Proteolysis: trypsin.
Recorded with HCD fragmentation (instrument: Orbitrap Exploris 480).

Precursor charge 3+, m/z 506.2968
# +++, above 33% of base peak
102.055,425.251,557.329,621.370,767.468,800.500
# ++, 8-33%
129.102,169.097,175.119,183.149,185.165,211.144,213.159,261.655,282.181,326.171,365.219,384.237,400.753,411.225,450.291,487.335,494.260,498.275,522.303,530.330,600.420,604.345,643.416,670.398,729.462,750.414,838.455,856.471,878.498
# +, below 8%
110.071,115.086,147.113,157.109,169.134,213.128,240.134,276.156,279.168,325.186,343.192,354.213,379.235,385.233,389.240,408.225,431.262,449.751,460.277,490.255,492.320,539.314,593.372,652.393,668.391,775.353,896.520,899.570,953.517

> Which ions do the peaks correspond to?
147.113 y1 +K, 276.156 y2 +E, 389.240 y3 +L, 460.277 y4 +A, 557.329 y5 +P, 279.168 y5^2, 767.468 y7 +PL, 384.237 y7^2, 354.213 b3 +KQP, 425.251 b4 +A, 213.128 b4^2, 522.303 b5 +P, 261.655 b5^2, 621.370 b6 +V, 750.414 b7 +E, 129.102 y1-H2O, 539.314 y5-H2O, 878.498 y8-H2O, 240.134 b2-NH3, 169.097 b3-NH3^2, 408.225 b4-NH3, 604.345 b6-NH3, 183.149 int. PL-CO, 211.144 int. PL, 282.181 int. LPA, 326.171 int. PVE, 365.219 int. PAPV, 379.235 int. PLPA, 411.225 int. PALE, 492.320 int. PLPAL, 494.260 int. PAPVE, 102.055 E immonium

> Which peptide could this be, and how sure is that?
KQPAPVEPLPALEK
Chance of being right: 0.99
Not ruled out: n/a
Probable co-eluting peptide: LVAELAKLR (2+, m/z 506.83): 175.119 y1, 213.159 b2, 487.335 y4, 600.420 y5, 729.462 y6, 800.500 y7, 899.570 y8